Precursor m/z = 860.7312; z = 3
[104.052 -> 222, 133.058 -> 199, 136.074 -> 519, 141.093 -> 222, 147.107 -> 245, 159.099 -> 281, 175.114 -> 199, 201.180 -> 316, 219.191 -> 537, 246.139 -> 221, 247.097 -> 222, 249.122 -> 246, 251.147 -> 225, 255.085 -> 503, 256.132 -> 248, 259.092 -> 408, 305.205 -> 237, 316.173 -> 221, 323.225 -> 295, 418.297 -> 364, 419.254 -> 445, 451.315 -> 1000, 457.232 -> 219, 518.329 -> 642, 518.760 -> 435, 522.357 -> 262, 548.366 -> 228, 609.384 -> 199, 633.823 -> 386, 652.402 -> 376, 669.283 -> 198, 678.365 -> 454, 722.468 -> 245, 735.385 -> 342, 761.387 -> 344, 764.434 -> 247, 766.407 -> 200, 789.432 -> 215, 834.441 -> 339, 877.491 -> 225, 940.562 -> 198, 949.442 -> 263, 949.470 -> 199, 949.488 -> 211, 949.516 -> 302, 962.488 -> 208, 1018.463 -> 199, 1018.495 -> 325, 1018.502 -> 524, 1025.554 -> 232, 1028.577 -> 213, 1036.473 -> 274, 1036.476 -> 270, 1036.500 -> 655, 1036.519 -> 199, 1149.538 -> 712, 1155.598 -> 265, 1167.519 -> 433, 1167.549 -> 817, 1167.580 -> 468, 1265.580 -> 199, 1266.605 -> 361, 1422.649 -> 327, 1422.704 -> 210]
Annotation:
y_6	669.283
b_1 +[iTRAQ8plex]-N	419.254
b_2 +V	518.329
b_3 +C[Carbamidomethyl]	678.365
b_4 +G	735.385
b_5 +V	834.441
b_6 +D	949.470
b_7 +S	1036.500
b_8 +M	1167.549
b_9 +V	1266.605
b_7-H2O	1018.495
b_8-H2O	1149.538
b_11-H2O	1422.649
immonium M	104.052
Possible identities:
1) [iTRAQ8plex]-NVC[Carbamidomethyl]GVDSMVSSVVATTFTSSNN | good, 90%
Chemical formula: C99[13C]7H174N29[15N]O40S2 | Calculated monoisotopic mass: 2579.2150 Da | Error: -16.7 ppm | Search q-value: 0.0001 | Protein: Cysteine proteinase (Ahy_B06g079858, A0A444YGD5) | Organism: Arachis hypogaea | Stretches of unproven order: S10-T16, F17-N22

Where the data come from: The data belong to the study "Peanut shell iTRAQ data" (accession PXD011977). The sample under study is from Arachis hypogaea. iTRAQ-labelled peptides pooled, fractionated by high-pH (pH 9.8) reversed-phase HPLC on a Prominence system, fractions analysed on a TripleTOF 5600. Conditions of this sample: run type: fraction series; material: shell; extract: high-pH reversed-phase peptide fraction; itraq channels: mixed treatment conditions. Cleaved with trypsin. Acquired on TripleTOF 5600.